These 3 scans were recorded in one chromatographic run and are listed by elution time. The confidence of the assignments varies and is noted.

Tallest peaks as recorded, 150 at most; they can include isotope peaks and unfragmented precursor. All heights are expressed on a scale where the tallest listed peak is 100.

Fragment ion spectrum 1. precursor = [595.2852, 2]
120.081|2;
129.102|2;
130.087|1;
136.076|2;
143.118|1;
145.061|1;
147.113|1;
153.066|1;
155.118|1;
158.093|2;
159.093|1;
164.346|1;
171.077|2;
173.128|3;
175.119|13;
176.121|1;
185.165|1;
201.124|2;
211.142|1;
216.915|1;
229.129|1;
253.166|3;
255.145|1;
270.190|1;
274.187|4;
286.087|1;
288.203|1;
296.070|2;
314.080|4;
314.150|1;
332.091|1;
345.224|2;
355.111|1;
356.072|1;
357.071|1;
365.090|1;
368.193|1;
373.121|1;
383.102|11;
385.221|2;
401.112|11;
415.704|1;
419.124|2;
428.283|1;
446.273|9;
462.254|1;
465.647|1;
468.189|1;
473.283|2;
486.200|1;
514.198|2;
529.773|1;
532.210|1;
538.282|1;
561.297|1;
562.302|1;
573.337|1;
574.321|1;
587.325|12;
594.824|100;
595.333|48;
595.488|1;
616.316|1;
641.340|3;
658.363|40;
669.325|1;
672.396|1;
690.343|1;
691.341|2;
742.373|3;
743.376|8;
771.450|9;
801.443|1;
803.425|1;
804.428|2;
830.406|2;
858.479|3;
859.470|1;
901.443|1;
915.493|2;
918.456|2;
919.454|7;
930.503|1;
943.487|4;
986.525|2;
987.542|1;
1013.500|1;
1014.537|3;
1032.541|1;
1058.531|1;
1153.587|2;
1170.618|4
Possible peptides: {"C(+39.99)STSIANQAVR": "70%", "something unlisted": "30%"}
Observed mass: 1188.556 Da
Peaks accounted for: 658.363 = y6, 175.119 = y1, 587.325 = y5, 401.112 = b4-H2O, 771.450 = y7, 274.187 = y2, 314.080 = b3-H2O, 858.479 = y8, 173.128 = internal-SI-CO, 641.340 = y6-NH3, 419.124 = b4, 473.283 = y4, 345.224 = y3, 514.198 = b5-H2O, 158.093 = y1-NH3, 201.124 = internal-SI, 332.091 = b3, 176.121 = y1 iso1, 532.210 = b5

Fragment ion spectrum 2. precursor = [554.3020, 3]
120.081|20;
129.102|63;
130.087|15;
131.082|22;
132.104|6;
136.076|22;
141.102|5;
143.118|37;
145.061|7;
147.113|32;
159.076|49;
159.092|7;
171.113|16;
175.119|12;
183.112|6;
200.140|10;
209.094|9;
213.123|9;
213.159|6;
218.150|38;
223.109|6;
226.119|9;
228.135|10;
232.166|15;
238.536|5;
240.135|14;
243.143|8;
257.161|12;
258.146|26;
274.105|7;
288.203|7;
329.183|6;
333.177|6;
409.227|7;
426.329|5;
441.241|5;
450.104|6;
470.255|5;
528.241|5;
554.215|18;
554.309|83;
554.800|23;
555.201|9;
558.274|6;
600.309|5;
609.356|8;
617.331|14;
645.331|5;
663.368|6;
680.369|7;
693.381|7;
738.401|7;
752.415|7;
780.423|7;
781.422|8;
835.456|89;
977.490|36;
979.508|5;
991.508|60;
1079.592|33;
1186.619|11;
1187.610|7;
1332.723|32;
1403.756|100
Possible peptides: {"TGVAVNK(+14.02)PAEFTVDAK": "65%", "TGVAVNKPAE(+14.02)FTVDAK": "25%"}
Too few site-determining ions to place the modification firmly.
Observed mass: 1659.884 Da
Peaks accounted for (best match): 1403.756 = y13, 835.456 = b9-NH3, 129.102 = y1-H2O, 159.076 = b2, 218.150 = y2, 143.118 = internal-VA-CO, 977.490 = y9, 1332.723 = y12, 147.113 = y1, 258.146 = b3, 131.082 = a2, 120.081 = imm F, 171.113 = internal-VA, 130.087 = y1-NH3, 240.135 = b3-H2O, 617.331 = y11 2+, 257.161 = internal-NK(+14.02), 200.140 = y2-H2O, 228.135 = internal-GVA, 693.381 = y13-H2O 2+, 680.369 = y6, 780.423 = y15 2+, 333.177 = y3, 329.183 = b4

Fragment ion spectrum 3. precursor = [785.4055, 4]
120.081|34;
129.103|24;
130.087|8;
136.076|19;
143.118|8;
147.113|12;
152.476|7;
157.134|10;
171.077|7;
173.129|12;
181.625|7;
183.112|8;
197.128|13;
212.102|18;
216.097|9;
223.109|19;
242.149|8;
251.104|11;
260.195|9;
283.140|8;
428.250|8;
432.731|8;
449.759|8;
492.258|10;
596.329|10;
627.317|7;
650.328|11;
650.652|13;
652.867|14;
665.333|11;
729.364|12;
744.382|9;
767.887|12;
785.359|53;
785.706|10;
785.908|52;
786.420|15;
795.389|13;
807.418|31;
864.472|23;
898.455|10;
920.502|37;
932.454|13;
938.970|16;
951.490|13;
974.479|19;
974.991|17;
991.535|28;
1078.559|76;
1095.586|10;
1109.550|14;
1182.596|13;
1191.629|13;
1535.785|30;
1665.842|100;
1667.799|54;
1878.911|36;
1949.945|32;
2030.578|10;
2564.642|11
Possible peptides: unidentified
Observed mass: 3137.593 Da

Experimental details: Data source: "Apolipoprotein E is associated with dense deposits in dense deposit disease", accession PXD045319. The analysed material came from Homo sapiens. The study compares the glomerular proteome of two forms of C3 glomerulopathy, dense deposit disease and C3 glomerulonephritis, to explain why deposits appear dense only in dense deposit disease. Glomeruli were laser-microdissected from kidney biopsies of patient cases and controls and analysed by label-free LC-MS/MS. Experimental condition: material: laser-microdissected glomeruli (FFPE kidney biopsy). Digest: trypsin.